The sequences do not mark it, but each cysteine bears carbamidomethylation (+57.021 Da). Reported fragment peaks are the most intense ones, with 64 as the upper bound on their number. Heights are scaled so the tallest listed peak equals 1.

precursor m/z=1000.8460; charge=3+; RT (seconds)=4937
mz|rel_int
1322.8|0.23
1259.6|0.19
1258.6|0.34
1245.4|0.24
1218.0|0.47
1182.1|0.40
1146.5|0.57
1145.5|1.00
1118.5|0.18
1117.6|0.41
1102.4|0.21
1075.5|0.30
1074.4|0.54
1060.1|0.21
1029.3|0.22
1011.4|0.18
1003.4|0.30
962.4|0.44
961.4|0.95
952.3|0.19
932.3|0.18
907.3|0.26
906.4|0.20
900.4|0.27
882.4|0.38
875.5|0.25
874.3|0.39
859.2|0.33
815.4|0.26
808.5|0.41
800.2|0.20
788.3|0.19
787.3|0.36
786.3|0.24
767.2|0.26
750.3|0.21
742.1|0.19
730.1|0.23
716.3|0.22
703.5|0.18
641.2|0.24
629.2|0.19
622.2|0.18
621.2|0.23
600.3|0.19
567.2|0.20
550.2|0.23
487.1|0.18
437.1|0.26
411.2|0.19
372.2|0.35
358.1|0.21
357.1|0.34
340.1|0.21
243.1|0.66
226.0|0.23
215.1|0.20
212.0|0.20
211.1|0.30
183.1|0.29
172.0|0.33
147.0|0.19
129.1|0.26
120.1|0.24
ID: NGANPLAEDDTGETPLFIAISSGNKEIVK - 0.99
Molecular formula: C130H210N34O47
Mass error: +2.5 ppm
Intensity explained: 59%
Backbone bonds with an ion: 18 of 28
Source protein: Uncharacterized protein (A0A913WVZ9)
Protein positions: 66-94
Species: Exaiptasia diaphana
Labelled peaks: 147.0 -> y1 +K, 787.3 -> y7, 874.3 -> y8 +S, 961.4 -> y9 +S, 1074.4 -> y10 +I, 1145.5 -> y11 +A, 1258.6 -> y12 +I, 703.5 -> y13++ +F, 808.5 -> y15++ +PL, 859.2 -> y16++ +T, 1060.1 -> y20++, 1117.6 -> y21++ +D, 1182.1 -> y22++ +E, 1218.0 -> y23++ +A, 1322.8 -> y25++ +PL, 172.0 -> b2 +NG, 243.1 -> b3 +A, 357.1 -> b4 +N, 567.2 -> b6 +PL, 767.2 -> b8 +AE, 742.1 -> b15++, 226.0 -> b3-NH3, 1011.4 -> b20-H2O++, 882.4 -> b9 or y25+++, 120.1 -> F immonium, 788.3 -> y7 13C, 962.4 -> y9 13C, 1075.5 -> y10 13C, 1146.5 -> y11 13C, 1259.6 -> y12 13C

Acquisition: Sampled organism(s): Exaiptasia diaphana. The enzyme used for digestion was trypsin. For these measurements the instrument was Orbitrap Fusion Lumos and fragmentation was done by HCD. Low-resolution MS/MS; allow 0.5 m/z on fragment masses.